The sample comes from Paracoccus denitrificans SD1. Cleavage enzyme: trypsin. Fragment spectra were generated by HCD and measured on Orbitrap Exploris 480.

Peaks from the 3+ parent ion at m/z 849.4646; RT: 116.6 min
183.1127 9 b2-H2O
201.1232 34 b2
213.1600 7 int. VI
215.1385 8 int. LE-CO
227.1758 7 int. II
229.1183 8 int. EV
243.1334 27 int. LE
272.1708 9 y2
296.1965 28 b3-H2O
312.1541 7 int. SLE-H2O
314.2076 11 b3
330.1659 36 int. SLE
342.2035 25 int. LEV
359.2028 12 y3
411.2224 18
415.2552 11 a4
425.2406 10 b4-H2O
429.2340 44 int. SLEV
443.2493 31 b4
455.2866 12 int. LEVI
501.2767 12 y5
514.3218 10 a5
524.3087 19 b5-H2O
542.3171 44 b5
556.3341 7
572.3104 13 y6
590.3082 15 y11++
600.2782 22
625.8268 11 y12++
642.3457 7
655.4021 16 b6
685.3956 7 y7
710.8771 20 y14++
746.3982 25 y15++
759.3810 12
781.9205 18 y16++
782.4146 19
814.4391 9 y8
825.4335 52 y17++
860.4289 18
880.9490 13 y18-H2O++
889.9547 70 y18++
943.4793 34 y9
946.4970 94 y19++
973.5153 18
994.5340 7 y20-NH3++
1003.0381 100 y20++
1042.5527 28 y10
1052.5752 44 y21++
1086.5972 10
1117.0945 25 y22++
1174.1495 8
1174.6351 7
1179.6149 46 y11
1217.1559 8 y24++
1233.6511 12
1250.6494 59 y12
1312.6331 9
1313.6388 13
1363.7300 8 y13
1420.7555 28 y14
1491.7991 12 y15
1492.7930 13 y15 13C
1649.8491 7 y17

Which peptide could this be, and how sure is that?
ISLEVIIESAAGIAHVEEIAAASPR
Estimated probability: 99%

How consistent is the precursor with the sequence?
Expected m/z 849.4657; deviation -1.3 ppm.